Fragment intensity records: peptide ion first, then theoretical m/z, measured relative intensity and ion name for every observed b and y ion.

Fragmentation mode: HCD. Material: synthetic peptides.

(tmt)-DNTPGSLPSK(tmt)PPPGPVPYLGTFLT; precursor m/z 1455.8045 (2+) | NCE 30
345.197	4	b1+
459.240	1	b2+
560.288	7	b3+
651.371	1	y6+
714.362	1	b5+
801.394	4	b6+
902.504	2	b14++
911.487	13	y8+
914.478	16	b7+
951.030	1	b15++
1000.565	14	b16++
1049.091	1	b17++
1098.563	2	b9+
1107.609	1	y10+
1130.623	6	b18++
1164.630	1	y11+
1176.164	1	y21++
1187.165	10	b19++
1215.675	3	b20++
1261.683	3	y12+
1266.199	4	b21++
1339.733	4	b22++
1358.735	5	y13+
1396.275	7	b23++
1455.788	100	y14+
1552.874	2	b11+
1649.926	1	b12+
1804.000	1	b14+
1997.131	1	y17+

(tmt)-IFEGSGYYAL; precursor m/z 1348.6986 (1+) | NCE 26
343.254	20	b1+
490.323	15	b2+
619.365	41	b3+
676.387	16	b4+
763.419	28	b5+
820.440	28	b6+
983.504	88	b7+
1006.452	9	y9+
1146.567	100	b8+
1217.604	93	b9+

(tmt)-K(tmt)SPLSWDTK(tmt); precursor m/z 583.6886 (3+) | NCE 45
294.218	22	b1++
337.734	45	b2++
376.276	42	y1+
386.260	11	b3++
442.802	26	b4++
477.323	100	y2+
486.318	17	b5++
579.358	2	b6++
587.428	29	b1+
592.350	40	y3+
636.871	16	b7++
674.460	15	b2+
771.513	3	b3+
778.430	15	y4+
865.462	23	y5+
884.597	6	b4+
971.629	6	b5+
978.546	4	y6+
1075.599	12	y7+
1162.631	6	y8+
1272.735	3	b7+

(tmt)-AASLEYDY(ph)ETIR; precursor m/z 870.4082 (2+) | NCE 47
175.119	100	y1+
288.203	23	y2+
301.207	67	b1+
372.244	45	b2+
389.251	22	y3+
459.276	64	b3+
518.293	6	y4+
572.361	31	b4+
701.403	47	b5+
761.323	16	y5+
864.466	5	b6+
979.493	24	b7+
1039.413	3	y7+

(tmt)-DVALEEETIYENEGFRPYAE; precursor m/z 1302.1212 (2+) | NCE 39
219.098	2	y2+
345.197	100	b1+
382.161	2	y3+
444.266	51	b2+
479.214	13	y4+
515.303	62	b3+
628.387	26	b4+
635.315	4	y5+
757.429	24	b5+
782.383	2	y6+
839.405	21	y7+
886.472	15	b6+
968.447	3	y8+
1015.515	14	b7+
1082.490	12	y9+
1116.562	10	b8+
1229.646	2	b9+
1374.596	6	y11+
1392.710	2	b10+
1487.680	2	y12+
1588.728	6	y13+
1717.770	3	y14+
1846.813	2	y15+

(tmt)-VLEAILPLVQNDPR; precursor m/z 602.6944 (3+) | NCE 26
175.119	2	y1+
272.172	77	y2+
469.756	42	y8++
501.242	5	y4+
526.298	5	y9++
571.365	3	b3+
629.300	15	y5+
642.402	47	b4+
728.369	16	y6+
755.486	100	b5+
841.453	7	y7+
868.570	66	b6+
938.505	93	y8+
1051.589	3	y9+
1078.707	3	b8+